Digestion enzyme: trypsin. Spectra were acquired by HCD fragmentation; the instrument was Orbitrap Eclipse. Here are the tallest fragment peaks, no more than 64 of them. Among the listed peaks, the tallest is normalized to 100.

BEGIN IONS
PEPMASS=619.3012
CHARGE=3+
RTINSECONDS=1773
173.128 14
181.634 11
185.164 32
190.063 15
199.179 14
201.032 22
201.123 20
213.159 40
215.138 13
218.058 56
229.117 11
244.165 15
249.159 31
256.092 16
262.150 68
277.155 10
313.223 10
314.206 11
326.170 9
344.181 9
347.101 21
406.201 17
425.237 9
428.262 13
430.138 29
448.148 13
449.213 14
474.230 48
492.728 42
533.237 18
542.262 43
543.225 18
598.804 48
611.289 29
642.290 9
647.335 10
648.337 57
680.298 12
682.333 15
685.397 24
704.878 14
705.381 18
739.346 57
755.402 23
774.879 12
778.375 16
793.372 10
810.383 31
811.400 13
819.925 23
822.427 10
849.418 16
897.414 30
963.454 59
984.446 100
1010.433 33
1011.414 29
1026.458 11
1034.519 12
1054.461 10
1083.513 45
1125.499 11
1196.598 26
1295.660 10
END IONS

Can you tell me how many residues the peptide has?
Residue count: 18.

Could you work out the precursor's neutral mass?
Multiplying (m/z − 1.00728) by 3 gives a neutral mass of 1854.882 Da.

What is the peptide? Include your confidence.
GC[+57.0215]ETIVLVSSAGAHPDSR [0.99]

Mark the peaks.
  185.164 int. IV-28
  190.063 a2
  213.159 int. IV
  215.138 int. TI
  218.058 b2
  262.150 y2
  314.206 int. TIV
  326.170 int. ETI-18
  344.181 int. ETI
  347.101 b3
  430.138 b4-18
  448.148 b4
  449.213 y9^2+
  474.230 y4
  492.728 y10^2+
  542.262 y11^2+
  543.225 b5-18
  598.804 y12^2+
  611.289 y5
  642.290 b6-18
  648.337 y13^2+
  704.878 y14^2+
  705.381 y14^2+ isotope
  739.346 y7
  755.402 y15^2+
  810.383 y8
  819.925 y16^2+
  897.414 y9
  984.446 y10
  1083.513 y11
  1196.598 y12
  1295.660 y13

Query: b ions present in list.
b2, b3 and b4.

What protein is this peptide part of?
Protein FMP52, mitochondrial (FMP52, P40008), residues 105 to 122.